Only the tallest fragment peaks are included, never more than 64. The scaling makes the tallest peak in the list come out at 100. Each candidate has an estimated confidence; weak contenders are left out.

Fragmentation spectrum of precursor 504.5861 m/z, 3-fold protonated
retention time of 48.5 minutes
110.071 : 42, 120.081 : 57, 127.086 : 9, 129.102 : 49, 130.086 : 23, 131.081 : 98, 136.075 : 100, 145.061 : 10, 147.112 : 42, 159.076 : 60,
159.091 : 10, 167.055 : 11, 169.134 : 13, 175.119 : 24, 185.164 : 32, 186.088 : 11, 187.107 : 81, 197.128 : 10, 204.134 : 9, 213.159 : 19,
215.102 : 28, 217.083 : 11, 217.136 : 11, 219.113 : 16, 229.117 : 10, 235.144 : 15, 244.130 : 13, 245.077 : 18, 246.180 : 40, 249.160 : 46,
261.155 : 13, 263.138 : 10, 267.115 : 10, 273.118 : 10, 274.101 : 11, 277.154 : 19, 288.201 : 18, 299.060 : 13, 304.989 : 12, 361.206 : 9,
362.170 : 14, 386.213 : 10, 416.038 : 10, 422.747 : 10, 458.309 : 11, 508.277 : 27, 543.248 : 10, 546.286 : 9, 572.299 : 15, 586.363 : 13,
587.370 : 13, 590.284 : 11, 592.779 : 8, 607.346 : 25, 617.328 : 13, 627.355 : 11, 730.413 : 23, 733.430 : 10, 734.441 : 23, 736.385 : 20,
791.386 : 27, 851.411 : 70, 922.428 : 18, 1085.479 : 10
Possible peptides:
1) DVIVYMSAEDKNK (99%)
PTMs: none
Matched intensity: 36%
Cleavages seen: 7 of 12
Assignments: y(1)-H2O 129.102, y(1)-NH3 130.086, y(2)²⁺ 131.081, Y immonium 136.075, y(1) 147.112, a(2) 187.107, b(2) 215.102, y(2)-NH3 244.130, y(2) 261.155, y(9)²⁺ 543.248, y(10)²⁺ 592.779, y(7) 791.386, y(8) 922.428, y(9) 1085.479

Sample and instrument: Enzyme: trypsin. Mass spectrometer Q Exactive HF-X, fragmentation HCD.